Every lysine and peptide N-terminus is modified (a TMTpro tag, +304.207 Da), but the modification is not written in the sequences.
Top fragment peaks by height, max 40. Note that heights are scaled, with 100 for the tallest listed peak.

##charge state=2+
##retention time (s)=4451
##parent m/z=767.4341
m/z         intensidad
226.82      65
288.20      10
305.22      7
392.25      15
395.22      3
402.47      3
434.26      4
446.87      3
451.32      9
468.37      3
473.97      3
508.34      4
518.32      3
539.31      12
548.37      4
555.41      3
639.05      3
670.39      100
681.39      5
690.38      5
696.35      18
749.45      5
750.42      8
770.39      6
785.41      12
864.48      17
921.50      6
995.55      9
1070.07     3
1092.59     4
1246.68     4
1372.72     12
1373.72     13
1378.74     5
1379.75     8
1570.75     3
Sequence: SFPLN[+0.9840]GPVEIR, 0.99
Mods: deamidation on N5
Formula: C64[13C]7H113N15[15N]2O20
Theoretical neutral mass: 1532.8523 Da
Mass error: +0.9 ppm
Bond coverage: 6 of 10
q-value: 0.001
Protein match: Uncharacterized protein (Bd1601, Q6MMM5)
Residues: 20-30
Organism: Bdellovibrio bacteriovorus
Residues whose order the peaks leave open: P3-L4, P7-E9, I10-R11
Assignments: y2 at 288.20, cleaved tag at 305.22, b1 at 392.25, b2 at 539.31, y6 at 670.39, b4 at 749.45, y7 at 785.41, b5 at 864.48, b6 at 921.50, y9 at 995.55

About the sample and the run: Cleaved with trypsin. Spectra were acquired on Orbitrap Fusion Lumos.